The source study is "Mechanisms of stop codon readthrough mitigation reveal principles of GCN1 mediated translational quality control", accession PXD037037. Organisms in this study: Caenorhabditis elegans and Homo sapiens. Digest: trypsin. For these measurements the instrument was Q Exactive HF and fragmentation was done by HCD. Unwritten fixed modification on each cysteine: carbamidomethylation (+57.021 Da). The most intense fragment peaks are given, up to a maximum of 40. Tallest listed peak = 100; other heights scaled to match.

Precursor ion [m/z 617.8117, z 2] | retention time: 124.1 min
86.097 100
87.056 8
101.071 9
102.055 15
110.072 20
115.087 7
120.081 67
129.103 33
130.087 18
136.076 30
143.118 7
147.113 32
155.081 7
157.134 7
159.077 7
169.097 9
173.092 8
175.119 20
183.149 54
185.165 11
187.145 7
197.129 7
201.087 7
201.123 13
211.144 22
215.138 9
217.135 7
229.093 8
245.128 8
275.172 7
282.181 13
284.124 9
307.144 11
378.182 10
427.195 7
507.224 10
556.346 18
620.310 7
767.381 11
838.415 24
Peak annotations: 147.11 -> y1+, 307.14 -> y2+, 378.18 -> y3+, 507.22 -> y4+, 620.31 -> y5+, 767.38 -> y6+, 838.42 -> y7+, 284.12 -> b3+, 129.10 -> y1-H2O+, 130.09 -> y1-NH3+, 159.08 -> a2+, 173.09 -> EA-CO internal, 183.15 -> PI-CO internal, 201.09 -> EA internal, 211.14 -> PI internal, 282.18 -> PIA internal, 86.10 -> L/I immonium, 102.06 -> E immonium, 120.08 -> F immonium
Assignment: ADPIAFIEACK
Estimated probability: 99%
Mods: only the fixed ones
Elemental formula: C55H87N13O17S
Calculated monoisotopic mass: 1233.6064 Da
Share of listed intensity explained: 67%
Bonds covered: 8 of 10
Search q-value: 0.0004
Measured neutral mass: 1233.609 Da